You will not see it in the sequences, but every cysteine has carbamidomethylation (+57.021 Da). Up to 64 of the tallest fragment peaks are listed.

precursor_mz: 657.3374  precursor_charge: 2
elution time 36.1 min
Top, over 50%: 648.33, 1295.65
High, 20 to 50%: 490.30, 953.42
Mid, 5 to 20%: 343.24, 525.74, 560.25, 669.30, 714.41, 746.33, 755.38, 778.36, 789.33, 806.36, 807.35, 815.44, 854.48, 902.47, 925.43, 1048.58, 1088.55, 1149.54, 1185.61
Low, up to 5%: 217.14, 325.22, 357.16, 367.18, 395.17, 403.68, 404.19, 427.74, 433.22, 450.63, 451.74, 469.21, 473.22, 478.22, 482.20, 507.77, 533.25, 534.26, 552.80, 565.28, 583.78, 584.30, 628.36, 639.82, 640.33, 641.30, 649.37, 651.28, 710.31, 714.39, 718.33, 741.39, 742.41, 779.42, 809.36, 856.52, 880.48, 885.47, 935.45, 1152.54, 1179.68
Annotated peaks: [(343.24, "y3 +PVK"), (490.30, "y4 +F"), (714.39, "y6 +SH"), (815.44, "y7 +T"), (902.47, "y8 +S"), (451.74, "y8(2+)"), (1088.55, "y9 +W"), (1185.61, "y10 +P"), (325.22, "y3-18"), (584.30, "y10-18(2+)"), (395.17, "b3-17"), (482.20, "b4-17"), (669.30, "b6-18"), (806.36, "b7-18"), (807.35, "b7-17"), (403.68, "b7-18(2+)"), (953.42, "b8-18"), (525.74, "b9-18(2+)"), (1149.54, "b10-18"), (648.33, "parent-18(2+)"), (473.22, "internal-TSHF")]
Ranking:
  QPWSTSHFPVK: 99%
Calculated mass: 1312.6564 Da
Explained intensity: 48%
Bond coverage: 7 of 10
Precursor neutral mass: 1312.660 Da
Order taken from the database: S6-H7, P9-K11

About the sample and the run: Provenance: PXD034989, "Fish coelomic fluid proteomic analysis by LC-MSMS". Protein cleavage by trypsin. The mass spectrometer was timsTOF Pro.